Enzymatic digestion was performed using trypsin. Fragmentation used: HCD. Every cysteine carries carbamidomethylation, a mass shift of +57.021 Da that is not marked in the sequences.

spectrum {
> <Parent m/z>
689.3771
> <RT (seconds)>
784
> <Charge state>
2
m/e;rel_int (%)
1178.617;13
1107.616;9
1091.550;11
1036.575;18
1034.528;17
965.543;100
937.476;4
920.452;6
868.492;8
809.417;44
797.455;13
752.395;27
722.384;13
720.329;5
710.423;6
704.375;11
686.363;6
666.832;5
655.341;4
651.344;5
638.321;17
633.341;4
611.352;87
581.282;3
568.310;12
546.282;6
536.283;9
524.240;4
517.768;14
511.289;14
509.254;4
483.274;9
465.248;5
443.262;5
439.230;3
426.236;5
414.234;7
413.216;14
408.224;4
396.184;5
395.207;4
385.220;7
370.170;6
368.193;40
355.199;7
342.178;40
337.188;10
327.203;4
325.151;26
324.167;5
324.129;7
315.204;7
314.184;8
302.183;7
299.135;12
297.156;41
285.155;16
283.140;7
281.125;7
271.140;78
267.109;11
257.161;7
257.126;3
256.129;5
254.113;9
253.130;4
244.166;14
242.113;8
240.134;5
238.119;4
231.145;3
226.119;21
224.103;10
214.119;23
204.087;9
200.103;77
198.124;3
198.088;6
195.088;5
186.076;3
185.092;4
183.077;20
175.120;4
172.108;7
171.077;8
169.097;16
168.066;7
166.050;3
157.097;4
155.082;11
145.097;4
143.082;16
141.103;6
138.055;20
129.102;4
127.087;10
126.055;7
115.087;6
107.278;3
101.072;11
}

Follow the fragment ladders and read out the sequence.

Charge 2+ and m/z 689.3771 put the neutral mass of the precursor at 1376.740 Da.

We read the y series from the C-terminus, starting from water plus a proton (19.018):
y2 244.166: +225.148 = maybe K + P; order not shown
y3 315.204: +71.038 = A
y4 443.262: +128.058 = Q
y6 611.352: +168.090 = maybe A + P; order not shown
y7 710.423: +99.071 = V
y8 797.455: +87.032 = S
y9 868.492: +71.037 = A
y10 965.543: +97.051 = P
y11 1036.575: +71.032 = A
y12 1107.616: +71.041 = A
Last y ion to whole peptide (MH+): 270.13 = maybe N + R; order not shown

b series read N-terminus first; origin at a proton (1.007):
b2 200.103: +199.096 = maybe A + Q; order not shown
b3 271.140: +71.037 = A
b4 342.178: +71.038 = A
b5 413.216: +71.038 = A

Combined: <199.096>AAAPASV<168.090>QA<225.148>. These steps give only the mass of each gap.

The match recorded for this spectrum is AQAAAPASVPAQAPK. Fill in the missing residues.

Gap 199.096 -> AQ (199.096)
Gap 168.090 -> PA (168.090)
Gap 225.148 -> PK (225.148)
Calculated mass 1376.741 Da; observed 1376.740 Da.

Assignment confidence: 0.99
Peak identities: 965.54 -> y10, 611.35 -> y6, 271.14 -> b3, 200.10 -> b2, 297.16 -> int. PAQ, 368.19 -> int. PAQA, 342.18 -> b4, 325.15 -> b4-17, 214.12 -> int. AAA, 183.08 -> b2-17, 1036.58 -> y11, 143.08 -> int. AA, 169.10 -> int. AP, 413.22 -> b5, 244.17 -> y2, 797.46 -> y8, 101.07 -> Q immonium, 254.11 -> b3-17, 483.27 -> y10(2+), 1107.62 -> y12, 314.18 -> a4, 868.49 -> y9, 172.11 -> a2, 385.22 -> a5, 355.20 -> int. PASV, 315.20 -> y3, 710.42 -> y7, 141.10 -> int. AP-28, 115.09 -> int. AA-28, 443.26 -> y4, 396.18 -> b5-17, 324.17 -> b4-18, 465.25 -> int. PAQAP, 256.13 -> int. PAS, 426.24 -> y4-17, 240.13 -> int. AAP, 129.10 -> y1-18, 253.13 -> b3-18, 238.12 -> int. PAS-18, 395.21 -> b5-18